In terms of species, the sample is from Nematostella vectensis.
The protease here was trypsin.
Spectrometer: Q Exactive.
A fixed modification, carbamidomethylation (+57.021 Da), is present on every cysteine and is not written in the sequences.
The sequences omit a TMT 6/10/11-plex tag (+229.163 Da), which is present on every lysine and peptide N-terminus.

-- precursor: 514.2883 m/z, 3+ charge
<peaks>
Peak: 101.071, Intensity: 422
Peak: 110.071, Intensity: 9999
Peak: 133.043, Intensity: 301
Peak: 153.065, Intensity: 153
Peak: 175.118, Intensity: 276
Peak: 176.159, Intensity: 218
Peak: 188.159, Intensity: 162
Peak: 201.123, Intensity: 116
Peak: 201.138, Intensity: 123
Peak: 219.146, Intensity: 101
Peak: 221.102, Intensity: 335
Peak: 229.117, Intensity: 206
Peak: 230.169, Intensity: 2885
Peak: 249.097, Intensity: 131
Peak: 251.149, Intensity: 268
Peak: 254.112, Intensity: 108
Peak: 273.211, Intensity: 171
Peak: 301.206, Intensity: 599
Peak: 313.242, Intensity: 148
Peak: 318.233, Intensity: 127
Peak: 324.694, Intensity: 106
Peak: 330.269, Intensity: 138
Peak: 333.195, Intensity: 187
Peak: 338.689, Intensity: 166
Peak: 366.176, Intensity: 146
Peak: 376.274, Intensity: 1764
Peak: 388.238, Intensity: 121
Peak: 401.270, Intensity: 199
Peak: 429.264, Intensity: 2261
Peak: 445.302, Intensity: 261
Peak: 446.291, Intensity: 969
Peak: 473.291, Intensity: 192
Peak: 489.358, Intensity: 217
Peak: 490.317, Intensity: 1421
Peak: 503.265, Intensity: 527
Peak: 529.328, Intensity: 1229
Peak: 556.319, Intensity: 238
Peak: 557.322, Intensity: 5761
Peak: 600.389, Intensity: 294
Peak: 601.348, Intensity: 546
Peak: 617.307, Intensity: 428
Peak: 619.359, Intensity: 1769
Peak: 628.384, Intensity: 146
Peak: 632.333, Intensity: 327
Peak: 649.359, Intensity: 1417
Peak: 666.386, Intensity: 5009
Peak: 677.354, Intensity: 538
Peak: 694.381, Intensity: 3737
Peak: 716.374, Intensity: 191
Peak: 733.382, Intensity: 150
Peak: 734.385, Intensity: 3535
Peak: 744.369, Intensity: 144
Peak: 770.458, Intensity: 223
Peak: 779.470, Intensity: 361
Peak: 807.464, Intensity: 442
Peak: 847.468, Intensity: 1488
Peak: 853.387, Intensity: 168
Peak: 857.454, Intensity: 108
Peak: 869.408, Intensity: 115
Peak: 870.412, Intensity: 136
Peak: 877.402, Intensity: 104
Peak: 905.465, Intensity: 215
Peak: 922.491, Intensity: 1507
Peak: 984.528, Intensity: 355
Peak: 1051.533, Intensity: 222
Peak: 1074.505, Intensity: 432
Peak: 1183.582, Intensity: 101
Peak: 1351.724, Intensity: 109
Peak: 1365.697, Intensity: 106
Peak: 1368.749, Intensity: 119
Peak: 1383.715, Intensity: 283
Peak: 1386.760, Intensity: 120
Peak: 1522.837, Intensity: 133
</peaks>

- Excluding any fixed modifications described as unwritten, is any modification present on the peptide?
  No reportable modification.

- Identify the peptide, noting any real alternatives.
  AQQHLDENK
Match probability: 99%
Close rivals: n/a

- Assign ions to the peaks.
  110.071 -> Imm-H | 557.322 -> b3+ | 666.386 -> a4+ | 694.381 -> b4+ | 734.385 -> y4+ | 230.169 -> tag ion | 429.264 -> b2+ | 619.359 -> y3+ | 376.274 -> y1+ | 922.491 -> b6+ | 847.468 -> y5+ | 490.317 -> y2+ | 529.328 -> a3+ | 301.206 -> b1+ | 601.348 -> y3-H2O+ | 677.354 -> b4-NH3+ | 807.464 -> b5+ | 101.071 -> Imm-Q | 779.470 -> a5+ | 984.528 -> y6+ | 251.149 -> internal HL | 1051.533 -> b7+ | 905.465 -> b6-NH3+ | 229.117 -> internal LD | 401.270 -> a2+ | 473.291 -> y2-NH3+ | 716.374 -> y4-H2O+ | 273.211 -> a1+ | 338.689 -> b4-H2O++ | 366.176 -> internal HLD | 201.123 -> internal LD-CO

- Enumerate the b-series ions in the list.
  b1, b2, b3, b4, b5, b6 and b7.